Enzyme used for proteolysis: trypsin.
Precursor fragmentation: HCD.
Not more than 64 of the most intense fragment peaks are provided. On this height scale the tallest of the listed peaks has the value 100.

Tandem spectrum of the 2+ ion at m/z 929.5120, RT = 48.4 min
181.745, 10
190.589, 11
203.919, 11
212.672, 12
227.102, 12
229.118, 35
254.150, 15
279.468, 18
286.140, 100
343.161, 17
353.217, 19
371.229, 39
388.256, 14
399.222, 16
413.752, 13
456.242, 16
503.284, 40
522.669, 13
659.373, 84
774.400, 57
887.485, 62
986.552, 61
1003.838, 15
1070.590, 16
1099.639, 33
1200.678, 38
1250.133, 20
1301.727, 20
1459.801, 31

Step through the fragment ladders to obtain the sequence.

The precursor appears at m/z 929.5120 with charge 2+; its neutral mass is 1857.009 Da.

Beginning at water plus a proton (19.018), read the y ions from the C-terminus:
y? 388.256: +369.238 = an unassigned stretch
y? 503.284: +115.028 = D
y? 659.373: +156.089 = possibly R, or G + V
y? 774.400: +115.027 = D
y? 887.485: +113.085 = L/I
y? 986.552: +99.067 = V
y? 1099.639: +113.087 = L/I
y? 1200.678: +101.039 = T
y? 1301.727: +101.049 = T
y? 1459.801: +158.074 = possibly A + S, or G + T
Step from the final y ion to the whole peptide (MH+): 398.22 = an unassigned stretch

From a start of one proton (1.007), the b ions read from the N-terminal end:
b2 229.118: +228.111 = possibly D + L/I, or E + V, or M + P
b3 286.140: +57.022 = G
b4 399.222: +113.082 = L/I
b5 456.242: +57.020 = G

Given the precursor mass, the b ion at 456.242 and the y ion at 1301.727 break bonds that are 101.05 apart: T

Together the steps give <228.111>GLGTTTLVLD<156.089>D<369.238>, with each open stretch written as its mass. Leu and Ile weigh the same, so both are written L.

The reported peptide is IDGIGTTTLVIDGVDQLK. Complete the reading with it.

228.111 Da is ID, whose residues add up to 228.111.
156.089 Da is GV, whose residues add up to 156.090.
369.238 Da is QLK, whose residues add up to 369.238.
Peptide mass: 1857.010 Da (calculated).

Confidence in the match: very high
Peaks accounted for: 229.12 = b2, 286.14 = b3, 343.16 = int. VDQ, 371.23 = y3-NH3, 388.26 = y3, 399.22 = b4, 456.24 = b5, 503.28 = y4, 659.37 = y6, 774.40 = y7, 887.49 = y8, 986.55 = y9, 1099.64 = y10, 1200.68 = y11, 1301.73 = y12, 1459.80 = y14